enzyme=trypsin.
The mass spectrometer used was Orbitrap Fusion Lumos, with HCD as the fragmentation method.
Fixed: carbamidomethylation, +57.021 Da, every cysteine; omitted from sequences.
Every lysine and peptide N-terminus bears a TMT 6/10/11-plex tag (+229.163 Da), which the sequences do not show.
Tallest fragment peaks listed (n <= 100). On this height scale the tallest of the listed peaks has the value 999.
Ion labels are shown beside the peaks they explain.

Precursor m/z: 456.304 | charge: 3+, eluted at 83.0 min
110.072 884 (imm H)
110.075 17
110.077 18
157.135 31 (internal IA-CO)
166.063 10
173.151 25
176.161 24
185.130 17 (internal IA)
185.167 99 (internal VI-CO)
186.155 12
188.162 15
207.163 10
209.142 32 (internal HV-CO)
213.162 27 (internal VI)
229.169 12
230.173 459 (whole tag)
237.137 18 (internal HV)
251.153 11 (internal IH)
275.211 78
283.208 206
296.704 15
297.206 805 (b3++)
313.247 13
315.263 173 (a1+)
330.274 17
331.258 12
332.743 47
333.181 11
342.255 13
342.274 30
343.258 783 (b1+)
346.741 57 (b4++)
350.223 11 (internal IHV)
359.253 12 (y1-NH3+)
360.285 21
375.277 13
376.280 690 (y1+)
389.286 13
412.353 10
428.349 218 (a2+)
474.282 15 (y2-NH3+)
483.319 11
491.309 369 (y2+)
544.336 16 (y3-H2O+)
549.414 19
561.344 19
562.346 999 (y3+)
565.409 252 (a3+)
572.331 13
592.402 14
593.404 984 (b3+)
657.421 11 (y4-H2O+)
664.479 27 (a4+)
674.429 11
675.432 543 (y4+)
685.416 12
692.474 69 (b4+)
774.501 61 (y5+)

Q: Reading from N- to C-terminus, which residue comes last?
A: Lysine, i.e. K.

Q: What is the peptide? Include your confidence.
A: LIHVIADK
Confidence: high, 99%
Runners-up: none found

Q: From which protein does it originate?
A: Alpha-1,4 glucan phosphorylase (Dhaf_3199, B8G1G6), residues 599 to 606.

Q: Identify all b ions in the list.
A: b1, b3 and b4.